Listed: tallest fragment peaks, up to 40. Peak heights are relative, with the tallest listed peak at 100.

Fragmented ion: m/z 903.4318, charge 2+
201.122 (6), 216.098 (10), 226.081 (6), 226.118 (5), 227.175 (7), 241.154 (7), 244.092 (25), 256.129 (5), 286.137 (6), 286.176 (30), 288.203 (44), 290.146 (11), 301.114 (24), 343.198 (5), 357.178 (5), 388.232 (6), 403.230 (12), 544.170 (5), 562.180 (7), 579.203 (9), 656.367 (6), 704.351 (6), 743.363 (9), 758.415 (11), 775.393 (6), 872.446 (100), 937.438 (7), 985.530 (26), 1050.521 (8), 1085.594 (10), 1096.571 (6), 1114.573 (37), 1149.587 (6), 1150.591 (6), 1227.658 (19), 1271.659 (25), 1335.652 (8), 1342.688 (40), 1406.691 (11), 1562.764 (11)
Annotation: 288.203 is y2 +LR; 403.230 is y3 +D; 704.351 is y6 +SVD; 775.393 is y7 +A; 872.446 is y8 +P; 985.530 is y9 +L; 1114.573 is y10 +E; 1227.658 is y11 +I; 1342.688 is y12 +D; 1562.764 is y14 +GY; 244.092 is b2 +NE; 301.114 is b3 +G; 579.203 is b5 +YD; 1096.571 is y10-H2O; 226.081 is b2-H2O; 562.180 is b5-NH3; 216.098 is a2; 256.129 is internal PAS
Candidates:
#1 NEGYDIELPASVDDLR (confidence 99%)
Modifications: none
Chemical formula: C77H120N20O30
Explained intensity: 66%
Protein match: magnesium chelatase (bchH-1, Q8KB39)
Observed mass: 1804.849 Da
Probably co-isolated: TALLAGEVIDTSVM(ox)NVR, charge 2, m/z 902.98; its peaks: 286.176 is b3; 388.232 is y3; 937.438 is y8; 1050.521 is y9; 1149.587 is y10; 1335.652 is y12; 1406.691 is y13

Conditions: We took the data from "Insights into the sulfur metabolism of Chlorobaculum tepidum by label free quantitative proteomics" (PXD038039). Sample from Chlorobaculum tepidum TLS. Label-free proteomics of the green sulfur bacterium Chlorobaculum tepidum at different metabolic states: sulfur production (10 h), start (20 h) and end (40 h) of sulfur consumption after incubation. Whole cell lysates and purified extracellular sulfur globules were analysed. Sample conditions: material: whole cell lysate; time: 20 hours post incubation. Proteolysis was carried out with trypsin. The peptide ions were fragmented by HCD.